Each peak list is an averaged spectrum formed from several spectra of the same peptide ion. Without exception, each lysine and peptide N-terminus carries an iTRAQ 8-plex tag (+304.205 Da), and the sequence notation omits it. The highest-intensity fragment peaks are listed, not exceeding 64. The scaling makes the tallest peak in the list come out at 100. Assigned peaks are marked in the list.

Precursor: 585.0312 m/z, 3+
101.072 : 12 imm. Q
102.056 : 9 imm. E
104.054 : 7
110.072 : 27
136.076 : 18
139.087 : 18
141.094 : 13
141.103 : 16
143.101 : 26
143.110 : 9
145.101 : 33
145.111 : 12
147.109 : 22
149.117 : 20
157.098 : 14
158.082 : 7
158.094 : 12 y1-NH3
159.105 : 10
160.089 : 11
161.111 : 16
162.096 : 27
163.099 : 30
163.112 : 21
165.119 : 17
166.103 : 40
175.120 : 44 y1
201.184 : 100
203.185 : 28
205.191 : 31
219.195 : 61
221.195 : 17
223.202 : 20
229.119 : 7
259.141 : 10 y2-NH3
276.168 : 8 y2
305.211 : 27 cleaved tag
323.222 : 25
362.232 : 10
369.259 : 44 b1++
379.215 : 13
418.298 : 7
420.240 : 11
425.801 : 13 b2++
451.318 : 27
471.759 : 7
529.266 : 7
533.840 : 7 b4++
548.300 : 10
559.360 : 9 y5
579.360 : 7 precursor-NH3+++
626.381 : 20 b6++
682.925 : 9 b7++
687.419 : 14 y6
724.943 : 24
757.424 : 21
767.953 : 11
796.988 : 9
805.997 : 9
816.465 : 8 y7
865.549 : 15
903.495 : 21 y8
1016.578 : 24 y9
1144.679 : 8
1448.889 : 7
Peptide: KLSEQGLITR
Assignment confidence: near certain
Modified residues: only the fixed ones
Elemental formula: C63[13C]14H137N21[15N]2O22
Calculated mass: 1752.0719 Da
Matched intensity: 25%
From protein: HTH-type transcriptional repressor CsqR (csqR, P32144)
Protein's organism: Escherichia coli
Order not fixed by the main ion series: none

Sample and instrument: The origin of the sample is Escherichia coli. MS/MS fragmentation: HCD.